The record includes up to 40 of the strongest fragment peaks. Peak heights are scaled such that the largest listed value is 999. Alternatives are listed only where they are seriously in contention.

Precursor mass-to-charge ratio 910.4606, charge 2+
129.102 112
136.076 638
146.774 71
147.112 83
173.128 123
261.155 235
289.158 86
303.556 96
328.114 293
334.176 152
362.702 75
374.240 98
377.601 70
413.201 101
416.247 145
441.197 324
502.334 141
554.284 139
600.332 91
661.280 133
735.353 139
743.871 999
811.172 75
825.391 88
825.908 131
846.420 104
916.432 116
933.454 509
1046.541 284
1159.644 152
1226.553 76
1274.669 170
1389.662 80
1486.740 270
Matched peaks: 129.10 is y1-18; 136.08 is immonium Y; 147.11 is y1; 261.16 is y2; 328.11 is PDD internal; 334.18 is b3; 374.24 is y3; 441.20 is PDDI internal; 502.33 is y4; 554.28 is PDDII internal; 600.33 is y5-17; 661.28 is b6; 735.35 is y13-17^2; 743.87 is y13^2; 825.39 is y14^2; 846.42 is y7; 916.43 is y8-17; 933.45 is y8; 1046.54 is y9; 1159.64 is y10; 1274.67 is y11; 1389.66 is y12; 1486.74 is y13
Candidate: IGYPDDIISNDDKLNK [confident]
Molecular formula: C79H126N20O29; Monoisotopic mass: 1818.9000 Da; Source protein: Neprilysin (MME, E1BPL8); Position in protein: 480-495; Species: Bos taurus; Observed mass: 1818.907 Da; Order taken from the database: I1-G2, N10-D12

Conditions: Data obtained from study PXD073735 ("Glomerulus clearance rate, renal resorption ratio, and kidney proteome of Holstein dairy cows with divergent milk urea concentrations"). The sample analysed here came from Bos taurus. Recorded for this sample: strain: German Holstein; material: kidney cortex and medulla; medium: total mixed ration, 15% crude protein. Cleaved with trypsin. The instrument used was Q Exactive HF.